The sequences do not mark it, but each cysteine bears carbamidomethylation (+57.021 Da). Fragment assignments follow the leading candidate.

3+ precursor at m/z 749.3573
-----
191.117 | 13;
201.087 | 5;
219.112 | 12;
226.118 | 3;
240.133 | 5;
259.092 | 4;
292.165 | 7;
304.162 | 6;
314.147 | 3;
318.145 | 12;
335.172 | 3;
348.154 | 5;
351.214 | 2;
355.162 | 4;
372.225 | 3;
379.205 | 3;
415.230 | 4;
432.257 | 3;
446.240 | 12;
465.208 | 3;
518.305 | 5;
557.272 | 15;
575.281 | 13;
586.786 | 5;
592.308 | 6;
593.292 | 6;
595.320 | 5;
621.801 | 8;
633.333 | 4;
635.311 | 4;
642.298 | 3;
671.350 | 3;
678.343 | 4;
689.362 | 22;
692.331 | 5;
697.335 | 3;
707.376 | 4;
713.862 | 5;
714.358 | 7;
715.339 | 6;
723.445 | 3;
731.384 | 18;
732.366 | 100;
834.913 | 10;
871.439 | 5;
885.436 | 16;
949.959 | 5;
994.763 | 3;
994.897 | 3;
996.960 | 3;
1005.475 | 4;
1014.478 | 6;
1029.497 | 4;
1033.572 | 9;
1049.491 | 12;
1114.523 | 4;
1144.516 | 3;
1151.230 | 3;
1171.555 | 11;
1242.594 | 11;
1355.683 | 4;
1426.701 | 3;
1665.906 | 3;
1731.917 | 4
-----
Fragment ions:
ion	m/z
y4	518.305
y5 +D	633.333
y7 +TH	871.439
y9 +GW	1114.523
y10 +G	1171.555
y11 +A	1242.594
y11 2+	621.801
y12 +L	1355.683
y12 2+	678.343
y13 +A	1426.701
y13 2+	713.862
y16 2+ +GGQ	834.913
y17 2+ +T	885.436
y18 2+ +E	949.959
y19 2+ +E	1014.478
b2 +FA	219.112
b3 +E	348.154
y19-H2O 2+	1005.475
a2	191.117
int GGQA	314.147
y13 2+ iso1	714.358
Best hit: FAEETGGQALAGGWTHDSRQK
Match confidence: secure
Next best: none found
Modifications: none | Theoretical neutral mass: 2245.0512 Da | Matched intensity: 30% | Cleavages seen: 12 of 20 | Protein's organism: Chaetomium thermophilum

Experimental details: The biological material was derived from Thermochaetoides thermophila. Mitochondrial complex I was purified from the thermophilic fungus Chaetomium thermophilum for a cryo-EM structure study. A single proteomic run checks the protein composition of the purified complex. The sample: material: purified mitochondrial complex I. For digestion, trypsin was used. Fragmentation by HCD; spectra measured on Orbitrap Fusion Lumos.